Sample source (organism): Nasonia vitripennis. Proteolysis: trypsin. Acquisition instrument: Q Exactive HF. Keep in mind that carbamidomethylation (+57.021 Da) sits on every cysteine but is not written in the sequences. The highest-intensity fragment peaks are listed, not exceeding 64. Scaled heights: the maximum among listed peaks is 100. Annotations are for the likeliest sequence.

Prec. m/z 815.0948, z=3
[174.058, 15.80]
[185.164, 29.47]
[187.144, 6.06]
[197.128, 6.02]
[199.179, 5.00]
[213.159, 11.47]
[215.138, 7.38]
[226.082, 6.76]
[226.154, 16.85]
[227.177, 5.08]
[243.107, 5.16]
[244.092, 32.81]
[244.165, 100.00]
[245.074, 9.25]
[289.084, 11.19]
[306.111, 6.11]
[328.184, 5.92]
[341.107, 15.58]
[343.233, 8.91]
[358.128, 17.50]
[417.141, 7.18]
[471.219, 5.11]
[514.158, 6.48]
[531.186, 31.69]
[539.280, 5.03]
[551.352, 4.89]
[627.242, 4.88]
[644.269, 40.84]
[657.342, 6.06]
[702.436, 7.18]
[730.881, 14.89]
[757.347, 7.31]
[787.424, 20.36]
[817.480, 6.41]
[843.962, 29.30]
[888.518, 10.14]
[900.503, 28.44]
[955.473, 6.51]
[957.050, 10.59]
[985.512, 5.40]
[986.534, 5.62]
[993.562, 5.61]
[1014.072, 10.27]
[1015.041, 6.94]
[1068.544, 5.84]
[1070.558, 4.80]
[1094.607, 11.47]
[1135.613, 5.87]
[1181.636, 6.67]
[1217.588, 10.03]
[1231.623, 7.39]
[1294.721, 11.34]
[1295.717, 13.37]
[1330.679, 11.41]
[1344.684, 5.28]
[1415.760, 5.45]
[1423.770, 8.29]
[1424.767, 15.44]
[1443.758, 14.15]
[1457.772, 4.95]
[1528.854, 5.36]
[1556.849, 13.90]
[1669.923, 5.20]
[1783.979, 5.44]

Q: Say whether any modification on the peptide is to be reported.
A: The answer is yes: acetylation on the N-terminus.

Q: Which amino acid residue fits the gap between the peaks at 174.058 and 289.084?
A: A gap of 115.026 fits aspartate (D), residue mass 115.027.

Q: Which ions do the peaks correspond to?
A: 244.165 is y2 +PK, 343.233 is y3 +V, 657.342 is y11^2, 730.881 is y12^2 +F, 787.424 is y13^2 +L, 843.962 is y14^2 +L, 900.503 is y15^2 +L, 957.050 is y16^2 +L, 1014.072 is y17^2 +N, 1135.613 is y19^2 +DQ, 174.058 is b1 +[Acetyl]-M, 289.084 is b2 +D, 417.141 is b3 +Q, 531.186 is b4 +N, 644.269 is b5 +L, 757.347 is b6 +L, 226.154 is y2-H2O, 1181.636 is y10-NH3, 514.158 is b4-NH3, 627.242 is b5-NH3, 197.128 is int. PV, 199.179 is int. LL-CO, 227.177 is int. LL, 243.107 is int. QN, 244.092 is int. DQ, 471.219 is int. DQNL

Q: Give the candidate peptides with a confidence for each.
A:
  [Acetyl]-MDQNLLLLFDRPNEPVYVPK (high)

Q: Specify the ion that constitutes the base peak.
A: The signal at m/z 244.165 is annotated y2: the last 2 residues (PK), charge 1+.

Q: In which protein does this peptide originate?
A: Tyrosinase copper-binding domain-containing protein (100116823, A0A7M6UVN2), residues 1 to 20.

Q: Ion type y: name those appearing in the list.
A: y2, y3, y11, y12, y13, y14, y15, y16, y17 and y19.